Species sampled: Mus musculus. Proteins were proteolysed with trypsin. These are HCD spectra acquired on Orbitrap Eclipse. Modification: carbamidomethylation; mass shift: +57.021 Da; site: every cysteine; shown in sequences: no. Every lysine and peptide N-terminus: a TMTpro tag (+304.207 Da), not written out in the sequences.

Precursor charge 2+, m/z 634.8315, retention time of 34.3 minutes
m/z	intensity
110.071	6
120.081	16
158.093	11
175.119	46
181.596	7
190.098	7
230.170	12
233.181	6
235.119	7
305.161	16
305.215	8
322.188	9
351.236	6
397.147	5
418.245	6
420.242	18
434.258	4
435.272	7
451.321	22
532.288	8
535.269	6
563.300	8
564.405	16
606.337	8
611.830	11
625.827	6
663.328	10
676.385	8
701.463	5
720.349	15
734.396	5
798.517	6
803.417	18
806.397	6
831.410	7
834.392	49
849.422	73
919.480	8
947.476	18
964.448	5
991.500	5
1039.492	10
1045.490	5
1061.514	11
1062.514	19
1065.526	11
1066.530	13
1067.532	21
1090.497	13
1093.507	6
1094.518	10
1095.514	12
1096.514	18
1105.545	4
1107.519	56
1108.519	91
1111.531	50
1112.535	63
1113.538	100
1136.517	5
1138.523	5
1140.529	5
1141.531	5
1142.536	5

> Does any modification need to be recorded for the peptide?
Yes; formylation on S2.

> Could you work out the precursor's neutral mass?
Mass (neutral) 1267.648 Da, computed as (m/z − 1.00728) × 2.

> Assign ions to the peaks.
120.081 (immonium F), 158.093 (y1-NH3), 175.119 (y1), 305.161 (y2-NH3), 305.215 (whole tag), 322.188 (y2), 418.245 (y3-NH3), 420.242 (b1), 435.272 (y3), 532.288 (y4-NH3), 535.269 (b2), 606.337 (y5), 625.827 (precursor-H2O 2+), 663.328 (b3), 720.349 (b4), 734.396 (y6), 806.397 (a5), 831.410 (y7-H2O), 834.392 (b5), 849.422 (y7), 919.480 (a6), 947.476 (b6)

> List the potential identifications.
DS[Formyl]QGNLFR - fairly confident

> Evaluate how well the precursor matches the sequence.
The calculated value is m/z 634.8314, and the resulting error is +0.2 ppm.

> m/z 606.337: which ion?
m/z 606.337, ion y5, the last 5 residues (GNLFR), charge 1+.